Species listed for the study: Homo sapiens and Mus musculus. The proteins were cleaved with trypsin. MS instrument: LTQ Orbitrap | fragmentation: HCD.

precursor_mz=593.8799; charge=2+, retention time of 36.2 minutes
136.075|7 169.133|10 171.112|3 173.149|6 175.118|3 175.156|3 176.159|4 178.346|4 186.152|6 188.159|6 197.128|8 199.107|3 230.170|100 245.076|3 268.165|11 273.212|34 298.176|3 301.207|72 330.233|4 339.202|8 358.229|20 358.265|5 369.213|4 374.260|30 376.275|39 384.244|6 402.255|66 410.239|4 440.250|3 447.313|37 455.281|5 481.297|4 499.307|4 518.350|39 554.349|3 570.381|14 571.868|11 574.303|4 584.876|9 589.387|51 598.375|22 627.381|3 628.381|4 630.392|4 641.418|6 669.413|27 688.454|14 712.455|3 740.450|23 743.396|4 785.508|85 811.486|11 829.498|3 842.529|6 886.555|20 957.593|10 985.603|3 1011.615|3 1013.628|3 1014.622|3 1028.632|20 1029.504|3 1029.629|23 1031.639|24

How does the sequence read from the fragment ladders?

The 2+ precursor ion, m/z 593.8799, has neutral mass 1185.745 Da.

y ladder from the C-terminus, baseline water + proton = 19.018:
y1 376.275: +357.257 = K(+229.16)
y2 447.313: +71.038 = A
y3 518.350: +71.037 = A
y4 589.387: +71.037 = A
y5 688.454: +99.067 = V
y6 785.508: +97.054 = P
y7 886.555: +101.047 = T
Intact peptide (MH+) less the final y ion: 300.20 = A with the terminal +229.16

Start at 1.007 (a proton) and follow the b series from the N-terminus:
b1 301.207: +300.200 = A with the terminal +229.16
b2 402.255: +101.048 = T
b3 499.307: +97.052 = P
b4 598.375: +99.068 = V
b5 669.413: +71.038 = A
b6 740.450: +71.037 = A
b7 811.486: +71.036 = A
Difference between MH+ less water and the last b ion: 357.26 = K(+229.16)

The peptide matched here is (+229.16)-ATPVAAAK(+229.16); its mass is calculated as 1185.749 Da.

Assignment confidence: 0.99
Ions assigned:
- internal PV-CO, 169.133
- internal VA, 171.112
- internal PV, 197.128
- internal TP, 199.107
- tag ion, 230.170
- internal PVA, 268.165
- a1, 273.212
- internal TPV, 298.176
- b1, 301.207
- internal PVAA, 339.202
- y1-H2O, 358.265
- internal TPVA, 369.213
- a2, 374.260
- y1, 376.275
- b2-H2O, 384.244
- b2, 402.255
- internal PVAAA, 410.239
- y2, 447.313
- b3-H2O, 481.297
- b3, 499.307
- y3, 518.350
- a4, 570.381
- prec-H2O 2+, 584.876
- y4, 589.387
- b4, 598.375
- a5, 641.418
- b5, 669.413
- y5, 688.454
- a6, 712.455
- b6, 740.450
- y6, 785.508
- b7, 811.486
- y7, 886.555